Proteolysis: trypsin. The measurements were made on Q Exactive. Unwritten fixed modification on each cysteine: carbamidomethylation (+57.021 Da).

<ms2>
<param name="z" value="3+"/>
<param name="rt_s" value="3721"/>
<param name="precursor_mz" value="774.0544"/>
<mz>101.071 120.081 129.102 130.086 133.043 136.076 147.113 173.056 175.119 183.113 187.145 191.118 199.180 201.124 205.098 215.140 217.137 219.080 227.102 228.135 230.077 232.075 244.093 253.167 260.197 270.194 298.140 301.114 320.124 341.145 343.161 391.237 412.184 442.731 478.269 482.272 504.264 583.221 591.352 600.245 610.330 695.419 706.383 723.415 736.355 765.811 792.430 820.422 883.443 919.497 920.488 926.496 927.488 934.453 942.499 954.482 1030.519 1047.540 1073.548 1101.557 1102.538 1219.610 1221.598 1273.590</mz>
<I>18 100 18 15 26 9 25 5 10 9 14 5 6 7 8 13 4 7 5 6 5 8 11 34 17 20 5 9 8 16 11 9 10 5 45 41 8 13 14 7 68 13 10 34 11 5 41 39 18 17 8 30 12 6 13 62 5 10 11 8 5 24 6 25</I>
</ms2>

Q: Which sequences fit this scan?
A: IRPDQICAFGDQVNDISMLK 99%

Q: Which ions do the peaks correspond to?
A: 120.08 [Imm-F] | 610.33 [b5] | 954.48 [b8] | 478.27 [y4] | 482.27 [b4] | 820.42 [y7] | 723.42 [b6] | 253.17 [b2-NH3] | 133.04 [Imm-C(cam)] | 1273.59 [b11] | 147.11 [y1] | 1219.61 [y11] | 270.19 [b2] | 101.07 [Imm-Q] | 883.44 [b7] | 129.10 [y1-H2O] | 919.50 [y8] | 260.20 [y2] | 341.15 [int PDQ] | 130.09 [y1-NH3] | 591.35 [y5] | 695.42 [a6] | 1073.55 [a9] | 244.09 [int DQ] | 736.36 [y19^3+] | 343.16 [int DQV] | 1047.54 [y9] | 706.38 [y6] | 175.12 [b3-H2O^2+] | 391.24 [y3] | 301.11 [int GDQ] | 183.11 [int IS-H2O] | 320.12 [int FGD] | 205.10 [int FG] | 1101.56 [b9] | 232.08 [int CA] | 201.12 [int IS] | 219.08 [int SM] | 228.14 [int QV] | 1030.52 [y9-NH3] | 230.08 [int ND] | 173.06 [int GD]